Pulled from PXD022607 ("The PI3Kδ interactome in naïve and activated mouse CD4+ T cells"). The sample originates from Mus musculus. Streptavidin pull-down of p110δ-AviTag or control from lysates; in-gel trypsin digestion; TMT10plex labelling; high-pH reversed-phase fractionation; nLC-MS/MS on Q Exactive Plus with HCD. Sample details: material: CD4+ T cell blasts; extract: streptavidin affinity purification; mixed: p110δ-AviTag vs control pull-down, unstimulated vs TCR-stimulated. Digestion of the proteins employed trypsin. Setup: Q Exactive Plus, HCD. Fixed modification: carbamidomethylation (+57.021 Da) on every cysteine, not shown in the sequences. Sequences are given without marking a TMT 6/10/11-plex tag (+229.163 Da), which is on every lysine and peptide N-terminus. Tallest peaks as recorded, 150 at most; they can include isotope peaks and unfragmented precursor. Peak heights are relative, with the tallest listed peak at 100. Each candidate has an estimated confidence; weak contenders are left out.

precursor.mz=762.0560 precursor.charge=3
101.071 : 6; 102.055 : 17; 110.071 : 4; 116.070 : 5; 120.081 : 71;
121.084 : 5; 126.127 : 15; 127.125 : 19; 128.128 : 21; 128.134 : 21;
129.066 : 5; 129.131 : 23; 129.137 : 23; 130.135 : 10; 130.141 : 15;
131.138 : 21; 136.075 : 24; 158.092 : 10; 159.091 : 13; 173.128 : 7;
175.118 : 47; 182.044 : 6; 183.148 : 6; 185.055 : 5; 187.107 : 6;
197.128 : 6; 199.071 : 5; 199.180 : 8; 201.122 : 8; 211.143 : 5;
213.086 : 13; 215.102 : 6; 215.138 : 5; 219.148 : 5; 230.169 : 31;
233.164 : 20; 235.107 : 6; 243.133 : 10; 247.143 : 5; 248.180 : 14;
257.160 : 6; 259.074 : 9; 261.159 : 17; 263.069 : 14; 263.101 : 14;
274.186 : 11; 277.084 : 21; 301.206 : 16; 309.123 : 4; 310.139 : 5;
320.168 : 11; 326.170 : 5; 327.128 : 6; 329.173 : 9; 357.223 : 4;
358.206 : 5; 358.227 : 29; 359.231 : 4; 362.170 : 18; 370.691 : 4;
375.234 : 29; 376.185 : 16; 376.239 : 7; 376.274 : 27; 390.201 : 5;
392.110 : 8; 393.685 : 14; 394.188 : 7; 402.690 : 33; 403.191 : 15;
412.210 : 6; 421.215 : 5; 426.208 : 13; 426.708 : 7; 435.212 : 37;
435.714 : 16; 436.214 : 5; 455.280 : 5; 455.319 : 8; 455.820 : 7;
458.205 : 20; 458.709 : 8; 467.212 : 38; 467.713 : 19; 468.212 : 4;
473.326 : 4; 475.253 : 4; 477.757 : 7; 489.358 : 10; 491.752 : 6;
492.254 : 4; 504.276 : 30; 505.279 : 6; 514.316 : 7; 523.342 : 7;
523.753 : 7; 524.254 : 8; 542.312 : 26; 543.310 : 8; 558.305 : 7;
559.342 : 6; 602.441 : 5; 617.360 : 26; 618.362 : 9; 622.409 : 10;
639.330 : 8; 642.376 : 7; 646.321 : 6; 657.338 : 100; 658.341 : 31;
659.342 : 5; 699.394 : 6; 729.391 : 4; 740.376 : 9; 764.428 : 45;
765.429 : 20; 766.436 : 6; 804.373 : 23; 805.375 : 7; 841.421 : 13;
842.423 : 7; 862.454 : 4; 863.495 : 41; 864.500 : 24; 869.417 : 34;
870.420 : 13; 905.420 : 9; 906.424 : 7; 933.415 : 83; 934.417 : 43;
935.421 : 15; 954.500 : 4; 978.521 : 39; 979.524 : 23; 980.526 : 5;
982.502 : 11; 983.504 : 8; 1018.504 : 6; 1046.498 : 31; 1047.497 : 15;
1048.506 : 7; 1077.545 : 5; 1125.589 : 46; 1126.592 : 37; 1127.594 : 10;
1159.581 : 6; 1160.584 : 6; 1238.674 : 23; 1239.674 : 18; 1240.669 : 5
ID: AGPSDM[+15.9949]ELLFDVFLETVR (prob. 99%)
Molecular formula: C100[13C]4H163N22[15N]O32S | Monoisotopic mass: 2283.1660 Da | Precursor mass error: -8.7 ppm | Protein match: Multifunctional protein CAD (Cad, B2RQC6) | Measured neutral mass: 2283.146 Da | Residues the ladder does not order: none
Matched peaks:
- imm. E, 102.055
- imm. F, 120.081
- imm. F iso1, 121.084
- reporter, 126.127
- reporter, 127.125
- reporter, 128.128
- reporter, 128.134
- reporter, 129.131
- reporter, 129.137
- reporter, 130.135
- reporter, 130.141
- reporter, 131.138
- y1-NH3, 158.092
- internal TV-CO, 173.128
- y1, 175.118
- internal DV-CO, 187.107
- internal TV, 201.122
- internal DV, 215.102
- internal EL-CO, 215.138
- internal VF-CO, 219.148
- intact tag, 230.169
- internal LF-CO, 233.164
- internal FD-CO, 235.107
- internal EL, 243.133
- internal VF, 247.143
- y2-NH3, 257.160
- internal M[+15.9949]E-H2O, 259.074
- internal LF, 261.159
- internal DM[+15.9949], 263.069
- internal FD, 263.101
- y2, 274.186
- internal M[+15.9949]E, 277.084
- b1, 301.206
- y3-H2O, 357.223
- y3-NH3, 358.206
- b2, 358.227
- b2 iso1, 359.231
- internal FDV, 362.170
- y3, 375.234
- internal LFD, 376.185
- y3 iso1, 376.239
- internal FLE, 390.201
- internal DM[+15.9949]E, 392.110
- b3, 455.280
- internal LFDV, 475.253
- y4, 504.276
- y4 iso1, 505.279
- a4, 514.316
- b4, 542.312
- b4 iso1, 543.310
- y5, 617.360
- y5 iso1, 618.362
- b5-H2O, 639.330
- b5, 657.338
- b5 iso1, 658.341
- b5 iso2, 659.342
- b6-CH4SO, 740.376
- y6, 764.428
- y6 iso1, 765.429
- y6 iso2, 766.436
- b6, 804.373
- b6 iso1, 805.375
- y7, 863.495
- y7 iso1, 864.500
- b7-CH4SO, 869.417
- b7-CH4SO iso1, 870.420
- a7, 905.420
- a7 iso1, 906.424
- b7, 933.415
- b7 iso1, 934.417
- b7 iso2, 935.421
- y8, 978.521
- y8 iso1, 979.524
- y8 iso2, 980.526
- b8-CH4SO, 982.502
- b8-CH4SO iso1, 983.504
- a8, 1018.504
- b8, 1046.498
- b8 iso1, 1047.497
- b8 iso2, 1048.506
- y9, 1125.589
- y9 iso1, 1126.592
- y9 iso2, 1127.594
- b9, 1159.581
- b9 iso1, 1160.584
- y10, 1238.674
- y10 iso1, 1239.674
- y10 iso2, 1240.669